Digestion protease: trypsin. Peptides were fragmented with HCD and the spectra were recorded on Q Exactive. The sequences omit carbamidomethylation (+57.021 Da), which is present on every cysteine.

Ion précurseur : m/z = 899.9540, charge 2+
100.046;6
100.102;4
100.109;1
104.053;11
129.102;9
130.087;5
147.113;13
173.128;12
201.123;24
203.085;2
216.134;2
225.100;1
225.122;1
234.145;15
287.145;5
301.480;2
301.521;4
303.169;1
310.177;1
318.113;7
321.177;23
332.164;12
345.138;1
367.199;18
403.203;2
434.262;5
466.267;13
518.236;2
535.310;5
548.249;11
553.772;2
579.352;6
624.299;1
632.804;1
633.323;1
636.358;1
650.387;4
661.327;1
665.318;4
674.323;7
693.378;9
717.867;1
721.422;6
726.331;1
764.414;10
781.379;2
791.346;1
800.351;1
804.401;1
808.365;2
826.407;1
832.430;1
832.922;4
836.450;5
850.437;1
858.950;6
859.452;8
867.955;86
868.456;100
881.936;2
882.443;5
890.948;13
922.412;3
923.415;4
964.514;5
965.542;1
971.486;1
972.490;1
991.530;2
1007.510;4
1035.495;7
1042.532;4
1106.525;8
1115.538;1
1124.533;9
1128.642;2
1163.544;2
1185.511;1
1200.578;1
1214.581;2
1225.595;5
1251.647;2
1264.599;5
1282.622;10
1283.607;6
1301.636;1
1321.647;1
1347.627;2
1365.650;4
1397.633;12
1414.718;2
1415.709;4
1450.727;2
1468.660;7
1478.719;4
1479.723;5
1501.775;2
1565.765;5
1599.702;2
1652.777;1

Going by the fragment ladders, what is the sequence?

The 2+ precursor ion, m/z 899.9540, has neutral mass 1797.893 Da.

y ions: C-terminus first, starting mass water plus a proton (19.018):
y1 147.113: +128.095 = K
y2 234.145: +87.032 = S
y3 321.177: +87.032 = S
y4 434.262: +113.085 = L/I
y5 535.310: +101.048 = T
y6 636.358: +101.048 = T
y7 693.378: +57.020 = G
y8 764.414: +71.036 = A
y10 991.530: +227.116 = possibly L/I + N, or Q + V
y12 1251.647: +260.117 = possibly L/I + M(+15.99), or P + Y
The last y ion falls 547.25 short of MH+, which corresponds to a stretch of undetermined residues

In the b series, reading runs from the N-terminus and begins at a proton (1.007):
b(n) 548.249: +547.242 = a stretch of undetermined residues
b(n) 661.327: +113.078 = L/I
b(n) 808.365: +147.038 = M(+15.99)
b(n) 922.412: +114.047 = N
b(n) 1035.495: +113.083 = L/I
b(n) 1106.525: +71.030 = A
b(n) 1163.544: +57.019 = G
b(n) 1264.599: +101.055 = T
b(n) 1365.650: +101.051 = T
b(n) 1478.719: +113.069 = L/I
b(n) 1565.765: +87.046 = S
Spacing between the final b ion and MH+ minus water: 215.13 = possibly K + S

What the steps support is [gap 547.242]LM[+15.9949]NLAGTTLSSK; they leave the rest open. I and L are not distinguished.

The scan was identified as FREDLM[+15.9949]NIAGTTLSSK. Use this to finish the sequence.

Gap 547.242 -> FRED (547.239)
Total: 1797.893 Da calculated, 1797.893 Da from the precursor.

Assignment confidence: 99%
Peak assignments: Imm-M 104.053; y1-H2O+ 129.102; y1-NH3+ 130.087; y1+ 147.113; y2-H2O+ 216.134; y2+ 234.145; b2-NH3+ 287.145; y3-H2O+ 303.169; y3+ 321.177; y4+ 434.262; y5+ 535.310; b4+ 548.249; b9++ 553.772; b11-NH3++ 624.299; b11++ 632.804; y6+ 636.358; b5+ 661.327; b12-H2O++ 674.323; y7+ 693.378; y8+ 764.414; b6-NH3+ 791.346; b6+ 808.365; y15++ 826.407; precursor-CH4SO++ 867.955; precursor-CH4SO++ isotope 868.456; precursor-H2O++ 890.948; b7+ 922.412; b7+ isotope 923.415; y10+ 991.530; b8+ 1035.495; b9-CH4SO+ 1042.532; b9+ 1106.525; b10+ 1163.544; y12+ 1251.647; b11+ 1264.599; b12-H2O+ 1347.627; b12+ 1365.650; a13+ 1450.727; b13+ 1478.719; b13+ isotope 1479.723; b14+ 1565.765; b15+ 1652.777